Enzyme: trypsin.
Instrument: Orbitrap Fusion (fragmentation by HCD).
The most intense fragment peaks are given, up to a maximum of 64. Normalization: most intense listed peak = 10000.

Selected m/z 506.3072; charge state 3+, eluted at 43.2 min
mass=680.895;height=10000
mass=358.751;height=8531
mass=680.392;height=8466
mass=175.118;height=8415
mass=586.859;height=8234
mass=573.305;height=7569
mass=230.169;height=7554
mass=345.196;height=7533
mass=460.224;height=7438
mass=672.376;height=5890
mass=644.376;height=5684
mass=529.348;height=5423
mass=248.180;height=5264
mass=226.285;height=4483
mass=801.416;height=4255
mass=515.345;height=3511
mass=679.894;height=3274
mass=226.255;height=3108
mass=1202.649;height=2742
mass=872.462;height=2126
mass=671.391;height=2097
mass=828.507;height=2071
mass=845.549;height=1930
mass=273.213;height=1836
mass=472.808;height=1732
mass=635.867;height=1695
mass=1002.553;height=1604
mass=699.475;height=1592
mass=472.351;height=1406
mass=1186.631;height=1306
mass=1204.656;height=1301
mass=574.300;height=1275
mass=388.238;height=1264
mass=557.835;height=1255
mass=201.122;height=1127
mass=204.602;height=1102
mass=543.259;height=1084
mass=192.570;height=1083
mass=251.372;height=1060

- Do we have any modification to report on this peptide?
  Yes, it is modified: a TMT 6/10/11-plex tag on the N-terminus, deamidation on N1 and a TMT 6/10/11-plex tag on K8.

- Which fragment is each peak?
  - y1, 175.12
- y4++, 358.75
- y5, 845.55
- y6++, 472.81
- y7++, 529.35
- y8++, 586.86
- b1, 345.20
- b2, 460.22
- b3, 573.31
- b4, 672.38
- b5, 801.42
- b6, 872.46
- y2-NH3, 515.35
- y4-NH3, 699.48
- y5-NH3, 828.51
- a4, 644.38
- cleaved tag, 230.17

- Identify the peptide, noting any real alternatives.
  1. (tmt)-N(deam)DLVEALK(tmt)R 0.99

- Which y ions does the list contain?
  y1, y4, y5, y6, y7 and y8.

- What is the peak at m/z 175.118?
  The ion observed at m/z 175.118 is y1. It represents the last residue (R), charge 1+.

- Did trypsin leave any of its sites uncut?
  After K8; 1 in total.

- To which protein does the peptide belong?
  F-actin-capping protein subunit beta (CAPZB, P47756), residues 260 to 268.